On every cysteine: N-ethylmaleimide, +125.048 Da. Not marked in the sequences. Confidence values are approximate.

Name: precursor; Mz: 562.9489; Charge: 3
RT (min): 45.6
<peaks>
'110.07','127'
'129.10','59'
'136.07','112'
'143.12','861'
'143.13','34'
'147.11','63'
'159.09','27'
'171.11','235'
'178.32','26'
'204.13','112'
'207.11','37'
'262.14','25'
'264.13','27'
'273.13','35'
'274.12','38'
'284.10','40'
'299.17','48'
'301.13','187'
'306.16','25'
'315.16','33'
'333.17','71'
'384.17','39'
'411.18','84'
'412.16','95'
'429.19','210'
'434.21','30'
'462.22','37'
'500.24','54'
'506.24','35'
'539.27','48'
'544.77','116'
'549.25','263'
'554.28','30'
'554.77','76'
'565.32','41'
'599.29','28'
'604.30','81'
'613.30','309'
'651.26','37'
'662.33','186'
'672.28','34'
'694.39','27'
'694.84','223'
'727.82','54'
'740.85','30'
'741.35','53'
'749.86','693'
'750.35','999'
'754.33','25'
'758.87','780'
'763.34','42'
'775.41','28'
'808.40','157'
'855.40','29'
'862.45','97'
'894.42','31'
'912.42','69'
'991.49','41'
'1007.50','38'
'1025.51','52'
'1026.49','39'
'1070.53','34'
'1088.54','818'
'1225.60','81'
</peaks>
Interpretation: AVQYHPESILSEEGK
Match confidence: almost certain, 99%
PTMs: none
Elemental formula: C74H115N19O26
Calculated mass: 1685.8261 Da
Explained intensity: 87%
Bond coverage: 13 of 14
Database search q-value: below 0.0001
Observed mass: 1685.825 Da
Termini: one end was not made by the enzyme
Peaks accounted for:
<peaks>
'110.07','127' immonium H
'129.10','59' y1-H2O
'136.07','112' immonium Y
'143.12','861' a2
'143.13','34' unassigned
'147.11','63' y1
'159.09','27' unassigned
'171.11','235' b2
'178.32','26' unassigned
'204.13','112' y2
'207.11','37' unassigned
'262.14','25' unassigned
'264.13','27' unassigned
'273.13','35' internal-YH-CO
'274.12','38' unassigned
'284.10','40' unassigned
'299.17','48' b3
'301.13','187' internal-YH
'306.16','25' unassigned
'315.16','33' y3-H2O
'333.17','71' y3
'384.17','39' unassigned
'411.18','84' unassigned
'412.16','95' unassigned
'429.19','210' internal-QYH
'434.21','30' unassigned
'462.22','37' y4
'500.24','54' unassigned
'506.24','35' y13+++
'539.27','48' y14+++
'544.77','116' y10++
'549.25','263' y5
'554.28','30' unassigned
'554.77','76' unassigned
'565.32','41' unassigned
'599.29','28' b5
'604.30','81' b11-H2O++
'613.30','309' b11++
'651.26','37' unassigned
'662.33','186' y6
'672.28','34' unassigned
'694.39','27' unassigned
'694.84','223' y12++
'727.82','54' unassigned
'740.85','30' unassigned
'741.35','53' unassigned
'749.86','693' y13-H2O++
'750.35','999' y13-NH3++
'754.33','25' unassigned
'758.87','780' y13++
'763.34','42' unassigned
'775.41','28' y7
'808.40','157' y14++
'855.40','29' unassigned
'862.45','97' y8
'894.42','31' b8-H2O
'912.42','69' b8
'991.49','41' y9
'1007.50','38' b9-H2O
'1025.51','52' b9
'1026.49','39' unassigned
'1070.53','34' y10-H2O
'1088.54','818' y10
'1225.60','81' b11
</peaks>

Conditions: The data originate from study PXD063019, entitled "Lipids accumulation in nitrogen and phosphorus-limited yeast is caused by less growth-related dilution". The study's record names Yarrowia lipolytica and Rhodotorula toruloides. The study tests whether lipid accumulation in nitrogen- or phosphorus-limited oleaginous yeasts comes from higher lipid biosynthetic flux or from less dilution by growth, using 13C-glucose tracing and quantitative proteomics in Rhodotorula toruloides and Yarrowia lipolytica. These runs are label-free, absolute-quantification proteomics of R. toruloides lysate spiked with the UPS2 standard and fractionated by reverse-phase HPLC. For digestion, trypsin was used. The peptide ions were fragmented by HCD.